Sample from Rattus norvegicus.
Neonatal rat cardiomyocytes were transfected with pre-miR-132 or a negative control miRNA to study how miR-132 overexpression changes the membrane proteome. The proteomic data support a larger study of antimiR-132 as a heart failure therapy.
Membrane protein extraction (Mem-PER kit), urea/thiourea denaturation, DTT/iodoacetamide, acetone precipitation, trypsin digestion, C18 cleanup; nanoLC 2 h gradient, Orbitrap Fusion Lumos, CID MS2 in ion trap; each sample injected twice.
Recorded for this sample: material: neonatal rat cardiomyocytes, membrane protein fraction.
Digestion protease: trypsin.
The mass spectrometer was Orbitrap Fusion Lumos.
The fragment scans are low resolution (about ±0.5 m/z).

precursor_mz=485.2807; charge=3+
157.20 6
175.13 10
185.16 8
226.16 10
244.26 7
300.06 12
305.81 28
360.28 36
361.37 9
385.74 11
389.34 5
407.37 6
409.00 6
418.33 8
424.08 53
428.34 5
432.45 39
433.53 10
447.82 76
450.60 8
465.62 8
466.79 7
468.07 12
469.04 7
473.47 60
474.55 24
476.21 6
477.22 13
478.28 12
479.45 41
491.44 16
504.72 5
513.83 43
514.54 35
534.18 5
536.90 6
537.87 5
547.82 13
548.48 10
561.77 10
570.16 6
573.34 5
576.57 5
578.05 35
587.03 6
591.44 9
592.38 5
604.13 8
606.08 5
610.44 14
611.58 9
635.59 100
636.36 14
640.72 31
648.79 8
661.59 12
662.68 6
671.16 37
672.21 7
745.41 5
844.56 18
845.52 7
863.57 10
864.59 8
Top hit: LADKYPGVHIGKR
Confidence: 0.99
Bond coverage: 11 of 12; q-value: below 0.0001; Organism: Rattus norvegicus; Neutral mass: 1452.820 Da
Peaks accounted for:
175.13  y1
185.16  b2
300.06  b3
305.81  y5^2+
360.28  y3
361.37  y3 isotope
385.74  y10^3+
424.08  y11^3+
428.34  b4
432.45  y8^2+
447.82  y12^3+
473.47  y4
474.55  y4 isotope
479.45  precursor-H2O^3+
491.44  b9^2+
513.83  y9^2+
547.82  b10^2+
573.34  b5-H2O
576.57  b11^2+
578.05  y10^2+
591.44  b5
610.44  y5
635.59  y11^2+
640.72  b12^2+
671.16  y12^2+
745.41  b7
844.56  b8
845.52  b8 isotope
863.57  y8